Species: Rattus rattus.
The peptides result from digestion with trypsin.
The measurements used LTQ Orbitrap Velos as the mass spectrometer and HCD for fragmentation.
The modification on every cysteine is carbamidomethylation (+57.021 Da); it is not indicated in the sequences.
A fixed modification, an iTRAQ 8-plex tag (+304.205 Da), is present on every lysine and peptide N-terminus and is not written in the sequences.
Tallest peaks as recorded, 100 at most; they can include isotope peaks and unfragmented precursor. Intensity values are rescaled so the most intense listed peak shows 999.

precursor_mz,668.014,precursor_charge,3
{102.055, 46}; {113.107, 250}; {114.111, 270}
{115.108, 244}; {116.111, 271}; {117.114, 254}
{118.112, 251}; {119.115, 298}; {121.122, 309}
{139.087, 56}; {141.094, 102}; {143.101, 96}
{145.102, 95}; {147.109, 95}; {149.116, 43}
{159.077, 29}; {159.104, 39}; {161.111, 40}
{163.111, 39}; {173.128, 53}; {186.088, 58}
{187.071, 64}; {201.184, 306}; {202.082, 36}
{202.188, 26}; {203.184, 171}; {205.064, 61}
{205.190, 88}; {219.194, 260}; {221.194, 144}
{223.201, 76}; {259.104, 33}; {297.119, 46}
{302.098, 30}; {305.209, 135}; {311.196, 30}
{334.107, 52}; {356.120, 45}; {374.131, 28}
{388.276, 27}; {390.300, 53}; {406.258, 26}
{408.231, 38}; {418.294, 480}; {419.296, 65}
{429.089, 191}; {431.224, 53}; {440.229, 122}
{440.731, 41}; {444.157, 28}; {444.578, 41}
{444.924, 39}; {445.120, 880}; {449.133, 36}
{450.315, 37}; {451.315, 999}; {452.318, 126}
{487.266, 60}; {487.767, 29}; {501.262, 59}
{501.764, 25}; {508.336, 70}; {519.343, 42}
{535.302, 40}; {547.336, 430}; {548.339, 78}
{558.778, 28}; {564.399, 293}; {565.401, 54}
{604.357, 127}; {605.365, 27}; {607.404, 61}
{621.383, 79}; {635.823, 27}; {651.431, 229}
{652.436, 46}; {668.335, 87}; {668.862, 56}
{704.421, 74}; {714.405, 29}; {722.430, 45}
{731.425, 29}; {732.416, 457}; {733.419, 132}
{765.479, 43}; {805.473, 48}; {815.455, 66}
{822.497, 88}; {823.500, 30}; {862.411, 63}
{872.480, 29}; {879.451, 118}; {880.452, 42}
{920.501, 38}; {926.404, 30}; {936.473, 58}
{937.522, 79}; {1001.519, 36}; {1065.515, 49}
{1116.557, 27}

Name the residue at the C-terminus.
Residue: lysine (K).

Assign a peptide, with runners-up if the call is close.
- LEGQM[+15.9949]GEDGNSIK | 99%

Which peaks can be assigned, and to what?
E immonium = 102.055, reporter ion = 113.107, reporter ion = 114.111, reporter ion = 115.108, reporter ion = 116.111, reporter ion = 117.114, reporter ion = 118.112, reporter ion = 119.115, reporter ion = 121.122, internal EG-CO = 159.077, internal GQ = 186.088, internal EG = 187.071, internal NS = 202.082, internal M[+15.9949]G = 205.064, internal GNS = 259.104, internal GED = 302.098, cleaved tag = 305.209, internal M[+15.9949]GE = 334.107, internal DGNS = 374.131, a1 = 390.300, b1 = 418.294, b1 iso1 = 419.296, internal M[+15.9949]GED = 449.133, y1 = 451.315, y1 iso1 = 452.318, a2 = 519.343, b2 = 547.336, b2 iso1 = 548.339, y2 = 564.399, y2 iso1 = 565.401, b3 = 604.357, b3 iso1 = 605.365, y3 = 651.431, y3 iso1 = 652.436, a4 = 704.421, b4-H2O = 714.405, b4 = 732.416, b4 iso1 = 733.419, y4 = 765.479, y5-NH3 = 805.473, b5-CH4SO = 815.455, y5 = 822.497, y5 iso1 = 823.500, b6-CH4SO = 872.480, b5 = 879.451, b5 iso1 = 880.452, y6-NH3 = 920.501, b6 = 936.473, y6 = 937.522, parent++ = 1001.519, b7 = 1065.515, b8-CH4SO = 1116.557

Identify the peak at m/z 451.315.
m/z 451.315 is due to y1, that is, the last residue (K), charge 1+.